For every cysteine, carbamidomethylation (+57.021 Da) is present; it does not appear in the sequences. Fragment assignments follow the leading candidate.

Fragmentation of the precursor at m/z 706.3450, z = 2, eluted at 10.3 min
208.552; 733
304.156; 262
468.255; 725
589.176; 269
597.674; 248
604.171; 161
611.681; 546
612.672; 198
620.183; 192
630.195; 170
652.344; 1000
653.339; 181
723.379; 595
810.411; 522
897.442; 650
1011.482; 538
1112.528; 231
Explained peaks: {"y4": 468.255, "y6": 652.344, "y7": 723.379, "y8": 810.411, "y9": 897.442, "y10": 1011.482, "y11": 1112.528}
Best hit: ADLTNSSAPSPSHK
Confidence: 99%
Elemental formula: C58H94N18O23
Mass error: +1.1 ppm
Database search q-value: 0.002
Source protein: Serine/threonine-protein kinase MARK2 (MARK2, Q7KZI7)
Position in protein: 381-394
Species: Homo sapiens

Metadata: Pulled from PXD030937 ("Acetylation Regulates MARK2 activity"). The sample derives from Homo sapiens. Experimental condition: strain: 293A; material: immunopurified MARK2 gel band from transfected cells; genotype: MARK2-K82R (kinase inactive) overexpression. Digestion of the proteins employed trypsin. Instrument = Q Exactive HF; fragmentation = HCD.